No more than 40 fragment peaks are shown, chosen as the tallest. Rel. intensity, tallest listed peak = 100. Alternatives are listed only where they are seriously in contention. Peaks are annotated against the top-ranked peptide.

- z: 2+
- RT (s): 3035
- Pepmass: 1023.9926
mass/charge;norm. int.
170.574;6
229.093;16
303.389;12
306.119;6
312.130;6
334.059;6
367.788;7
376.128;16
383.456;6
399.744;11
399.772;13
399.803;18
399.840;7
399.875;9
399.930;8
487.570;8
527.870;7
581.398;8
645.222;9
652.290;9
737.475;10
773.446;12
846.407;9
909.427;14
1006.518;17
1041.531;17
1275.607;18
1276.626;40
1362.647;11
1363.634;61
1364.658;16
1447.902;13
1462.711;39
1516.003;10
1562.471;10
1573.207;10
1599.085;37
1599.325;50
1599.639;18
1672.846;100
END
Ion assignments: 652.29 -> y6, 1006.52 -> y9, 1275.61 -> y12, 1362.65 -> y13, 229.09 -> b2, 376.13 -> b3, 312.13 -> b3-CH4SO
Interpretation: NNM(ox)PIVSGPDIQISTDSSR, probability 0.90
Formula: C83H139N25O33S | Monoisotopic mass: 2045.9688 Da | Share of listed intensity explained: 13% | Cleavages seen: 6 of 18 | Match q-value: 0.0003 | Protein match: Hemicentin-1 (A0A5K4FDL1) | Organism: Schistosoma mansoni | Observed mass: 2045.971 Da | Stretches of unproven order: P4-V6, G8-D10, I11-I13, S14-R19

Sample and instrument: Sampled organism(s): Schistosoma mansoni. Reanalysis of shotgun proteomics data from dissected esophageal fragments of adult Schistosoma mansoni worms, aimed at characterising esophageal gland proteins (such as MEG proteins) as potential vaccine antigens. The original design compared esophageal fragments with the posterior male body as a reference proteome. The sample: material: esophageal fragment of adult worm; time: adult, 45 days after mouse infection. Digestion: trypsin. Mass spectrometer used: Q Exactive HF.